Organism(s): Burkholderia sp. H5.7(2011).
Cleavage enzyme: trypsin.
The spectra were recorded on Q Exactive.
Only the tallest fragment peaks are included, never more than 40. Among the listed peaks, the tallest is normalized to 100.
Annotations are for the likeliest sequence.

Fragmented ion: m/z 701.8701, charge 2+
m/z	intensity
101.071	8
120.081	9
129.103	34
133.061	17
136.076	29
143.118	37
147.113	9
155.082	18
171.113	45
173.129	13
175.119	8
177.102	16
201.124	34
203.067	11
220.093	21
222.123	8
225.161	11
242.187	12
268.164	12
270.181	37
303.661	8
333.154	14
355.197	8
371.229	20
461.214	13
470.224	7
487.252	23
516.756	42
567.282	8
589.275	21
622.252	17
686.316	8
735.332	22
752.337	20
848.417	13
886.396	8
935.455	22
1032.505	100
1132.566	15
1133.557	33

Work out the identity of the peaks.
129.103 y1-H2O, 143.118 a2, 147.113 y1, 171.113 b2, 173.129 internal VT-CO, 201.124 internal VT, 242.187 a3, 270.181 b3, 371.229 b4, 516.756 y9++, 567.282 y10++, 622.252 y5, 686.316 internal PSLLC[Carbamidomethyl]D, 735.332 y6, 848.417 y7, 935.455 y8, 1032.505 y9, 1133.557 y10

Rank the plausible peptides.
GIVTPSLLC[Carbamidomethyl]DAEK (99%)

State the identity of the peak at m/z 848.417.
m/z 848.417 is labelled y7, which refers to the last 7 residues (LLCDAEK), charge 1+.

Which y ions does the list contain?
y1, y5, y6, y7, y8, y9 and y10.

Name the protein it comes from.
Ubiquinone/menaquinone biosynthesis C-methyltransferase UbiE (ubiE, A0AAQ0JN74, Burkholderia cepacia), residues 107 to 119; number of other genes with the same peptide: 2.

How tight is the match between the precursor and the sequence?
The computed m/z is 701.8660; the error is therefore +5.9 ppm.